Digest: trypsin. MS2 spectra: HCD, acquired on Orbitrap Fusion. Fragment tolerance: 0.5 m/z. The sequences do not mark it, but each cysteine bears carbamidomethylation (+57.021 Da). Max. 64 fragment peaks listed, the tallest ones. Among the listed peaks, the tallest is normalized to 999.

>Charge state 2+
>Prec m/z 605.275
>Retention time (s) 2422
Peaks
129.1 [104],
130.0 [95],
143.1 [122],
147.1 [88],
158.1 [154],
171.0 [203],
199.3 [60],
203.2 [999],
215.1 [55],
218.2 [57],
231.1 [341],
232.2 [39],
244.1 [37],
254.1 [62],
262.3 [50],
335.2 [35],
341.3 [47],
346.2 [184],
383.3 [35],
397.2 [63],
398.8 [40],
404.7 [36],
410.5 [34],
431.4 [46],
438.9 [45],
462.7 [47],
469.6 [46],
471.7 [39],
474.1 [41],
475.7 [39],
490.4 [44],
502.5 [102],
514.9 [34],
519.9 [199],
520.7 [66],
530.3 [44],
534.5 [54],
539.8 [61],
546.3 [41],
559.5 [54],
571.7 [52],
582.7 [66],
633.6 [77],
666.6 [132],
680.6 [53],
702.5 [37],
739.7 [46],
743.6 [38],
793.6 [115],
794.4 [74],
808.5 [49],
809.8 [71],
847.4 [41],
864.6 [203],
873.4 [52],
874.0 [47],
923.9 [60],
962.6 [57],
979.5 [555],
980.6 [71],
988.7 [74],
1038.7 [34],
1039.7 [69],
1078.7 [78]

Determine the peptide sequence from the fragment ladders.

The precursor, m/z 605.275 with charge state 2+, has neutral mass 1208.535 Da.

The y series goes from the C-terminus, and its starting value is water plus a proton (19.018):
y1 147.1: +128.1 = K/Q
y? 431.4: +284.3 = possibly F + H, or H + M(+15.99), or K/Q + R (order not shown)
y? 502.5: +71.1 = A
y? 633.6: +131.1 = M
y? 793.6: +160.0 = C(+57.02)
y? 864.6: +71.0 = A
y? 979.5: +114.9 = D
y? 1078.7: +99.2 = V
How far from the last y ion to MH+? 130.8 = M

With a proton (1.007) as the starting point, the b ladder from the N-terminus reads:
b2 231.1: +230.1 = possibly D + D, or E + T, or M + V (order not shown)
b3 346.2: +115.1 = D

So far the sequence reads MVDACMA<gap 284.3>(K/Q), with masses in place of the unread parts.

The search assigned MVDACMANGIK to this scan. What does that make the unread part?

284.3 = NGI (calculated 284.148)
Peptide mass: 1208.535 Da (calculated).

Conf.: confident, 99%
Peak identities: 129.1 -> y1-H2O+, 147.1 -> y1+, 203.2 -> a2+, 231.1 -> b2+, 346.2 -> b3+, 431.4 -> y4+, 502.5 -> y5+, 559.5 -> b5-H2O+, 633.6 -> y6+, 793.6 -> y7+, 794.4 -> y7+ isotope, 864.6 -> y8+, 962.6 -> y9-NH3+, 979.5 -> y9+, 980.6 -> y9+ isotope, 1078.7 -> y10+